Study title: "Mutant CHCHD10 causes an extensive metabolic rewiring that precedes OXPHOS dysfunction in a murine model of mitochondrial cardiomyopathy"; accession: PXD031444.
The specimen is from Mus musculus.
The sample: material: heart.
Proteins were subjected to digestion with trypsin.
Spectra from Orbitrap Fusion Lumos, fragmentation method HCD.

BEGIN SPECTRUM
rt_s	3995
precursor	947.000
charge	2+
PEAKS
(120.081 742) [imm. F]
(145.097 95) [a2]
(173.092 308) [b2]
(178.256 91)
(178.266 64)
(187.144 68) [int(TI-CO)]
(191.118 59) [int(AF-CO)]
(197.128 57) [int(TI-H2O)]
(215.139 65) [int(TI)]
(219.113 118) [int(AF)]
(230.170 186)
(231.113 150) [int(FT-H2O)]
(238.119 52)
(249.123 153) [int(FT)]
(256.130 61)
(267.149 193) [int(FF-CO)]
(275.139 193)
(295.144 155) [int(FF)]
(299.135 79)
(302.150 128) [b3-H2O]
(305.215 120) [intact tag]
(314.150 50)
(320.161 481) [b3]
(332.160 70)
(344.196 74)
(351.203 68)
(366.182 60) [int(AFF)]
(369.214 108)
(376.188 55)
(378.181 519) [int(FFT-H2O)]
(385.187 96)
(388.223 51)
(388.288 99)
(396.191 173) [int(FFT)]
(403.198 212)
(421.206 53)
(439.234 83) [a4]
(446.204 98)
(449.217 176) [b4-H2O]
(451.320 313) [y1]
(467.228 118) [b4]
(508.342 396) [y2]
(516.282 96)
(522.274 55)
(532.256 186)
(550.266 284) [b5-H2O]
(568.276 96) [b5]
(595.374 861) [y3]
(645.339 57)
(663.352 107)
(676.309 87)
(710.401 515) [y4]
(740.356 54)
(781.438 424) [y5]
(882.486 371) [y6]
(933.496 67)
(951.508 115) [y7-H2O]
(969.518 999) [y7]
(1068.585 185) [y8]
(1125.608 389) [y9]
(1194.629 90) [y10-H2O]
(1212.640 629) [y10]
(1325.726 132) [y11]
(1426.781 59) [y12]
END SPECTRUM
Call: TAFFTISGVSTADSGK[TMTpro] (confidence 0.99)
PTMs: a TMTpro tag on K16
Taxon: Mus musculus
Neutral mass: 1891.985 Da
Residues whose order the peaks leave open: T1-A2